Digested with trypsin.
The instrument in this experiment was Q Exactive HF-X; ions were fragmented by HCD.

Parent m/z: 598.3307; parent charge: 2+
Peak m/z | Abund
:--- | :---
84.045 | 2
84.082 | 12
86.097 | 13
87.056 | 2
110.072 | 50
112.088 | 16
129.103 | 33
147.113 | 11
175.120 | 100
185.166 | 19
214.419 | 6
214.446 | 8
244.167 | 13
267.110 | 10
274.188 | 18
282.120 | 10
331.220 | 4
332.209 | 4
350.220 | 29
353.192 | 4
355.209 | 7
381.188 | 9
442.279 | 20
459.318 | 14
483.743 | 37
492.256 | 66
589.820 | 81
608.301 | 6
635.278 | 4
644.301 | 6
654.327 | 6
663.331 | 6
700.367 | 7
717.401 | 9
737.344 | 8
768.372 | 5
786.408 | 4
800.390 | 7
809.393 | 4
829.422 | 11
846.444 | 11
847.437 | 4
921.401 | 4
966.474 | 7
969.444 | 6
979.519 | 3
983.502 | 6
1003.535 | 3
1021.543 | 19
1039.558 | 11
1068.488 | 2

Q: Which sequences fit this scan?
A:
* VLHEEEKRR | high

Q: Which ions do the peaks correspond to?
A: E-H2O immonium at 84.045, K-NH3 immonium at 84.082, L/I immonium at 86.097, H immonium at 110.072, R-NH3 immonium at 112.088, y1 at 175.120, a2 at 185.166, HE internal at 267.110, y2 at 331.220, b3-H2O at 332.209, b3 at 350.220, y3 at 459.318, y7-NH3++ at 483.743, y7++ at 492.256, prec-NH3++ at 589.820, b5 at 608.301, y5-NH3 at 700.367, y5 at 717.401, b6 at 737.344, y6-NH3 at 829.422, y6 at 846.444, b7-H2O at 847.437, y7-NH3 at 966.474, y7 at 983.502, b8-H2O at 1003.535, b8 at 1021.543

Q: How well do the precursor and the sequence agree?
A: Computed m/z 598.3307, giving -0.1 ppm error.

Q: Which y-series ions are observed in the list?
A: y1, y2, y3, y5, y6 and y7.